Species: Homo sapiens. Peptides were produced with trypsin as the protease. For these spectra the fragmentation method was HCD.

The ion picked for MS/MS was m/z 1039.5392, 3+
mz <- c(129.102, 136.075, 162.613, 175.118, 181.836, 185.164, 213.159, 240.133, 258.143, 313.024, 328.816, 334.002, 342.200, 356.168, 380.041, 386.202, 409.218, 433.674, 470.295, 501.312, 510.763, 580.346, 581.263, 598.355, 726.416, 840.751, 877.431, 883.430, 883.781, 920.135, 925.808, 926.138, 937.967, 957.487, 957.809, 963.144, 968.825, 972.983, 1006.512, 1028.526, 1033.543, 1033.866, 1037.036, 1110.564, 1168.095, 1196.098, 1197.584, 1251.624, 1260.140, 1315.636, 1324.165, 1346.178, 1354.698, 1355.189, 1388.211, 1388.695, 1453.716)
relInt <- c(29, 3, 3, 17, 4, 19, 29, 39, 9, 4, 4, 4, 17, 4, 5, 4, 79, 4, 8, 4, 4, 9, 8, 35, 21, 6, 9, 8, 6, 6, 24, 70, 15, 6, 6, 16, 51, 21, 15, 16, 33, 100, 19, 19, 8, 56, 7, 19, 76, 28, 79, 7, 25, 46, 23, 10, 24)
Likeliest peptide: VLEKQQGNFKATYRAGIAFYHLGDYAR (confidence 90%)
Modified residues: none
Chemical formula: C143H214N40O39
Calculated monoisotopic mass: 3115.5992 Da
Precursor mass error: -1.1 ppm
Bonds covered: 13 of 26
Source protein: Tetratricopeptide repeat protein 9B (TTC9B, Q8N6N2)
Location: 163-189
Neutral mass: 3115.596 Da
Stretches of unproven order: G7-N8, A11-R14, A15-L22, G23-D24, Y25-A26
Fragment matches:
m/z 136.075: imm. Y
m/z 175.118: y1
m/z 185.164: a2
m/z 213.159: b2
m/z 240.133: internal EK-H2O
m/z 258.143: internal EK
m/z 342.200: b3
m/z 386.202: internal EKQ
m/z 409.218: y3
m/z 470.295: b4
m/z 580.346: b5-H2O
m/z 581.263: y5
m/z 598.355: b5
m/z 726.416: b6
m/z 925.808: y24³⁺
m/z 926.138: y24³⁺ M+1
m/z 968.825: y25³⁺
m/z 972.983: y17²⁺
m/z 1006.512: y26³⁺
m/z 1028.526: y18-NH3²⁺
m/z 1033.543: prec-H2O³⁺
m/z 1033.866: prec-NH3³⁺
m/z 1037.036: y18²⁺
m/z 1110.564: y19²⁺
m/z 1196.098: y21²⁺
m/z 1251.624: y22-NH3²⁺
m/z 1260.140: y22²⁺
m/z 1315.636: y23-NH3²⁺
m/z 1324.165: y23²⁺
m/z 1346.178: b24-NH3²⁺
m/z 1354.698: b24²⁺
m/z 1355.189: b24²⁺ M+1
m/z 1388.211: y24²⁺
m/z 1453.716: y13